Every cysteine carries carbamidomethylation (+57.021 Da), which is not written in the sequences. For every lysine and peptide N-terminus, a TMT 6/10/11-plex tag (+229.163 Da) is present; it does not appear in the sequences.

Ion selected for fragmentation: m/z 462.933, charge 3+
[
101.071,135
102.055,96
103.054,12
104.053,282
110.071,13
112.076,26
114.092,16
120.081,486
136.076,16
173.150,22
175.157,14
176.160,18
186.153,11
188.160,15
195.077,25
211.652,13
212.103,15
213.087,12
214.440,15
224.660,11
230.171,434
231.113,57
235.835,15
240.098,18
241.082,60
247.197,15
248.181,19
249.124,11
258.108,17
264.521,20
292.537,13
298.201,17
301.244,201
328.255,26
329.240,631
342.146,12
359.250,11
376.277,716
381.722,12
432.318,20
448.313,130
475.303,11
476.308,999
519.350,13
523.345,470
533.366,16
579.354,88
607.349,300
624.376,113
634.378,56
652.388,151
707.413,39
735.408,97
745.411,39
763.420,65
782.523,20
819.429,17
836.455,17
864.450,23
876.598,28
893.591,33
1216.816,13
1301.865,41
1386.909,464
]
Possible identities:
- VFMQEFK (very high, 99%)
Modifications: only the fixed ones
Molecular formula: C60[13C]8H105N11[15N]2O15S
Calculated mass: 1385.7783 Da
Bond coverage: 6 of 6
Measured neutral mass: 1385.777 Da
Order taken from the database: none
Annotated peaks:
[
101.071,135 Q immonium
102.055,96 E immonium
103.054,12 ?
104.053,282 M immonium
110.071,13 ?
112.076,26 ?
114.092,16 ?
120.081,486 F immonium
136.076,16 ?
173.150,22 ?
175.157,14 ?
176.160,18 ?
186.153,11 ?
188.160,15 ?
195.077,25 ?
211.652,13 ?
212.103,15 ?
213.087,12 ?
214.440,15 ?
224.660,11 ?
230.171,434 whole tag
231.113,57 ?
235.835,15 ?
240.098,18 internal-QE-H2O
241.082,60 ?
247.197,15 ?
248.181,19 ?
249.124,11 ?
258.108,17 internal-QE
264.521,20 ?
292.537,13 ?
298.201,17 ?
301.244,201 a1
328.255,26 ?
329.240,631 b1
342.146,12 ?
359.250,11 y1-NH3
376.277,716 y1
381.722,12 y4-H2O++
432.318,20 ?
448.313,130 a2
475.303,11 ?
476.308,999 b2
519.350,13 ?
523.345,470 y2
533.366,16 ?
579.354,88 a3
607.349,300 b3
624.376,113 ?
634.378,56 y3-H2O
652.388,151 y3
707.413,39 a4
735.408,97 b4
745.411,39 ?
763.420,65 y4-NH3
782.523,20 ?
819.429,17 ?
836.455,17 a5
864.450,23 b5
876.598,28 ?
893.591,33 ?
1216.816,13 ?
1301.865,41 ?
1386.909,464 ?
]

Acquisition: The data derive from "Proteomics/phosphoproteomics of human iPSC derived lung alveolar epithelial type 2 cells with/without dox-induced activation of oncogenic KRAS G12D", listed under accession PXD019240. Derived from Homo sapiens. Experimental condition: strain: iPSC line with NKX2-1 GFP and SFTPC tdTomato reporters; material: iPSC-derived alveolar epithelial type 2 cells; genotype: doxycycline-inducible KRAS G12D in AAVS1; extract: whole proteome; tmt mix: doxycycline vs vehicle. The proteins underwent trypsin digestion. Acquisition instrument: Q Exactive HF-X. Multiply charged fragments may be listed at their singly charged m/z, since the data were charge-deconvoluted.